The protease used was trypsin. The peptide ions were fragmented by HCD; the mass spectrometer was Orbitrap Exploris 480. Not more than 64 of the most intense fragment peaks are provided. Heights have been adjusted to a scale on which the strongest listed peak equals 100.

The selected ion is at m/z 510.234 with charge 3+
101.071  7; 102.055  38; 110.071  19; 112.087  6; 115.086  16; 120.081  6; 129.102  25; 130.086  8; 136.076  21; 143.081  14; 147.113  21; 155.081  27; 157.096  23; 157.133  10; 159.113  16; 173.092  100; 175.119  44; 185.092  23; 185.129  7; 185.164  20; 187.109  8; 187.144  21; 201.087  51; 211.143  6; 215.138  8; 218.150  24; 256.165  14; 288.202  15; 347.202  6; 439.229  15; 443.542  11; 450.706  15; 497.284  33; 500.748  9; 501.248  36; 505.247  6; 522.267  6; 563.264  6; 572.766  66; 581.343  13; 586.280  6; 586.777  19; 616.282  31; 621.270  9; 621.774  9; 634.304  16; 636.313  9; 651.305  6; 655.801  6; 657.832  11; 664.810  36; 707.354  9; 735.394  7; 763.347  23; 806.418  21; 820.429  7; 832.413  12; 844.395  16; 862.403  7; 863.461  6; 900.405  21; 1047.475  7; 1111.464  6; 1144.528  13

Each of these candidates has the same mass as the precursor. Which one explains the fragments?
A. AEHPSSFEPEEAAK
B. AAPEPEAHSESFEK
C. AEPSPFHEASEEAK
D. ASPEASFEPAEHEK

Answer C: AEPSPFHEASEEAK. b and y ions matched to peaks: 5 for A, 2 for B, 13 for C and 3 for D.

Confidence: 99%
Fragment ions: {"y1": 147.113, "y2": 218.150, "y5": 563.264, "y6": 634.304, "y7": 763.347, "y8": 900.405, "y8^2": 450.706, "y9": 1047.475, "y10": 1144.528, "y10^2": 572.766, "y11^2": 616.282, "y12^2": 664.810, "y12^3": 443.542, "b2": 201.087, "y1-18": 129.102, "y1-17": 130.086, "y12-18^2": 655.801, "a2": 173.092, "internal PS-28": 157.096, "internal PS": 185.092, "imm E": 102.055, "imm H": 110.071, "imm F": 120.081}